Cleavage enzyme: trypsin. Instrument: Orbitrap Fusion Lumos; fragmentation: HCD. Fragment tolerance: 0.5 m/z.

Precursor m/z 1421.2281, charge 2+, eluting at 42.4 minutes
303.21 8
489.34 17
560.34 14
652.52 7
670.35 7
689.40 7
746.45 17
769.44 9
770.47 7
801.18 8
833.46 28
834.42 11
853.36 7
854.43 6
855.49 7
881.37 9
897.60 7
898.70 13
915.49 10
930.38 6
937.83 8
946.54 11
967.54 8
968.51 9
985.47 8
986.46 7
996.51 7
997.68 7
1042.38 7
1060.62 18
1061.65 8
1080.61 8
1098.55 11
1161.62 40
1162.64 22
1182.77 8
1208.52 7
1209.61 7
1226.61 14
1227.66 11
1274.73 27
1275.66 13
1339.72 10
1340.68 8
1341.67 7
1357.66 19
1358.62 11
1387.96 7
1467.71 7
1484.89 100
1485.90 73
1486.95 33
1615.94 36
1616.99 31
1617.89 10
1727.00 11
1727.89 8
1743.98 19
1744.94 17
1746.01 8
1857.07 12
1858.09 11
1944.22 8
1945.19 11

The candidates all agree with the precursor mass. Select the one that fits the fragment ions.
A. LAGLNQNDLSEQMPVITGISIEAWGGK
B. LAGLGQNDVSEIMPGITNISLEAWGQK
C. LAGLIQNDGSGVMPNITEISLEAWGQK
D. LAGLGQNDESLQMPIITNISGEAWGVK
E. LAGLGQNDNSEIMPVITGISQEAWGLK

It's D: LAGLGQNDESLQMPIITNISGEAWGVK. The matched b and y ions number 0 for A, 1 for B, 1 for C, 22 for D and 1 for E.

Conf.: high, 99%
Fragment matches: y3 = 303.21, y4 = 489.34, y5 = 560.34, y6 = 689.40, y7 = 746.45, b8 = 769.44, y8 = 833.46, y8 M+1 = 834.42, b9-NH3 = 881.37, y9 = 946.54, b10-H2O = 967.54, b10-NH3 = 968.51, b10 = 985.47, y10 = 1060.62, y10 M+1 = 1061.65, b11-H2O = 1080.61, b11 = 1098.55, y11 = 1161.62, y11 M+1 = 1162.64, b12-H2O = 1208.52, b12-NH3 = 1209.61, b12 = 1226.61, b12 M+1 = 1227.66, y12 = 1274.73, y12 M+1 = 1275.66, b13-H2O = 1339.72, b13 = 1357.66, b13 M+1 = 1358.62, y13 = 1387.96, y14-NH3 = 1467.71, y14 = 1484.89, y14 M+1 = 1485.90, y15 = 1615.94, y15 M+1 = 1616.99, y16-NH3 = 1727.00, y16-NH3 M+1 = 1727.89, y16 = 1743.98, y16 M+1 = 1744.94, y17 = 1857.07, y17 M+1 = 1858.09, y18 = 1944.22, y18 M+1 = 1945.19